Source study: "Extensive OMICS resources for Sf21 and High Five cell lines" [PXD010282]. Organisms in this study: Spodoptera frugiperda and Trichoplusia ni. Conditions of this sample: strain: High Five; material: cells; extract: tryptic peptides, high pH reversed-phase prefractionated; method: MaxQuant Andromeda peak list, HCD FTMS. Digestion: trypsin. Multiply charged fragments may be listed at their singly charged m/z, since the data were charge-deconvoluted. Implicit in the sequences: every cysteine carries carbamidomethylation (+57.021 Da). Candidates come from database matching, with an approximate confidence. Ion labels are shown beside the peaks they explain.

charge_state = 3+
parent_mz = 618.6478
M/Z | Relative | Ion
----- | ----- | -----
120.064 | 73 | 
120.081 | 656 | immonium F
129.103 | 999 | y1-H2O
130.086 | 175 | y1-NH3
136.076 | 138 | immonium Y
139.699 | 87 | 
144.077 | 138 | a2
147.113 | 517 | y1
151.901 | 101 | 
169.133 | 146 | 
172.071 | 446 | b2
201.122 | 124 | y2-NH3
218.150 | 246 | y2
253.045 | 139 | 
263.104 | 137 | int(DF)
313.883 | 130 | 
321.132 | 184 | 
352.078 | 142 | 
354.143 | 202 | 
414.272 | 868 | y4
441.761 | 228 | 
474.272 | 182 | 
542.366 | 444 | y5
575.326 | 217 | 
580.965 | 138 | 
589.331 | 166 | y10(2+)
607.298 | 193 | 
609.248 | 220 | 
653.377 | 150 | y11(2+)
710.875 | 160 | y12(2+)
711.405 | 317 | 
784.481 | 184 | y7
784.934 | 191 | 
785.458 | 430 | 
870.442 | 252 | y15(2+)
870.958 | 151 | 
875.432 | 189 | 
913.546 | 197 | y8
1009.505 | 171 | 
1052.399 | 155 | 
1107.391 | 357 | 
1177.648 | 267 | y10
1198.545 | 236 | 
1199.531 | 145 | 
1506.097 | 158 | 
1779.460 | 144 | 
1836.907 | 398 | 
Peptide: NGDFDKYTEELKPVAK
P(correct): 0.99
Theoretical neutral mass: 1852.9207 Da
Precursor error: +0.5 ppm
Explained intensity: 54%
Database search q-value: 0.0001
Measured neutral mass: 1852.922 Da